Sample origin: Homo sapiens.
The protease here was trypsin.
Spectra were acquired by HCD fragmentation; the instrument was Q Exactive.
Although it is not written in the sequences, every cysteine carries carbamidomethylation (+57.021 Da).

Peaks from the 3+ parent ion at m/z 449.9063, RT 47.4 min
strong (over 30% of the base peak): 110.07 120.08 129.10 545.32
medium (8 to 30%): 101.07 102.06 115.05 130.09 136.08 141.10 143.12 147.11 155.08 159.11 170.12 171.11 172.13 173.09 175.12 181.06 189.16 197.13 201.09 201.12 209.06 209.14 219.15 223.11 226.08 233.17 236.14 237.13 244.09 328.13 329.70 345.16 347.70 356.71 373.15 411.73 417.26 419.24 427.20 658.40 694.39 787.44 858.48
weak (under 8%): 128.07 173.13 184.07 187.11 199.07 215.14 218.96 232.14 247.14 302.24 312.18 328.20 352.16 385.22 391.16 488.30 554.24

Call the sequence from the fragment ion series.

Precursor neutral mass is 1346.697 Da (m/z 449.9063, charge state 3+).

y-ion ladder, read starting at the C-terminus, from H2O plus a proton (19.018):
y1 175.12: +156.10 = R
y ion 417.26: +242.14 = a gap, perhaps E + L/I, or K + N
y ion 545.32: +128.06 = Q
y ion 658.40: +113.08 = L/I
y ion 787.44: +129.04 = E
y ion 858.48: +71.04 = A
From the end of the y ladder to the whole peptide (MH+): 489.22 = a gap, left open

b fragments, read from the N-terminus, starting with one proton (1.007):
b2 244.09: +243.08 = a gap, perhaps D + Q, or E + N, or G + W
b3 391.16: +147.07 = F

Across the two ladders, b 391.16 to the complement of y 858.48: 99.07 = V

Reading, N- to C-terminus: {243.08}FVAELQ{242.14}R (unresolved stretches are given as masses). L = Leu or Ile.

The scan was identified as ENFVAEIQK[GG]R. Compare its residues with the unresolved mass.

- EN: calculated 243.086, observed 243.08
- K[GG]: calculated 242.138, observed 242.14
Total: 1346.694 Da calculated, 1346.697 Da from the precursor.

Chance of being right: 99%
Assigned peaks:
- 175.12: y1
- 417.26: y2
- 545.32: y3
- 658.40: y4
- 329.70: y4(2+)
- 787.44: y5
- 858.48: y6
- 244.09: b2
- 391.16: b3
- 385.22: y5-H2O(2+)
- 226.08: b2-H2O
- 373.15: b3-H2O
- 102.06: a1
- 101.07: imm. Q
- 120.08: imm. F